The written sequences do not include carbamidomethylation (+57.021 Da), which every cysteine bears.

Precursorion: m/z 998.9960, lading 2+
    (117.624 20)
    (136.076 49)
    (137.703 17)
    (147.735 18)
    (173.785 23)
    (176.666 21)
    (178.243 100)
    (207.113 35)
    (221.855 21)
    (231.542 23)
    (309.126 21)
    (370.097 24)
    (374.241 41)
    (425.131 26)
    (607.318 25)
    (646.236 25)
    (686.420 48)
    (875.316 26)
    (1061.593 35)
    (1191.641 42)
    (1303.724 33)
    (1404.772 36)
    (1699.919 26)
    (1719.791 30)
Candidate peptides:
#1 YADNETLEDFILQAGGLK, fairly confident, 90%
Molecular formula: C89H137N21O31
Monoisotopic mass: 1995.9789 Da
Precursor mass error: -0.7 ppm
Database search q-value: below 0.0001
Explained peaks: 374.24 [y4], 686.42 [y7], 1061.59 [y10], 1303.72 [y12], 1404.77 [y13], 1719.79 [b16-H2O], 207.11 [a2], 136.08 [immonium Y]

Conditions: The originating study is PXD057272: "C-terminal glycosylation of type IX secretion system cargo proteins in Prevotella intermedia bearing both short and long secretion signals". The origin of the sample is Prevotella intermedia ATCC 25611 = DSM 20706. Experimental condition: strain: ATCC 25611; medium: brain-heart infusion and tryptic soy broth with hemin, vitamin K and cysteine; time: 24 h growth. enzyme=trypsin. Instrument | Orbitrap Fusion Lumos.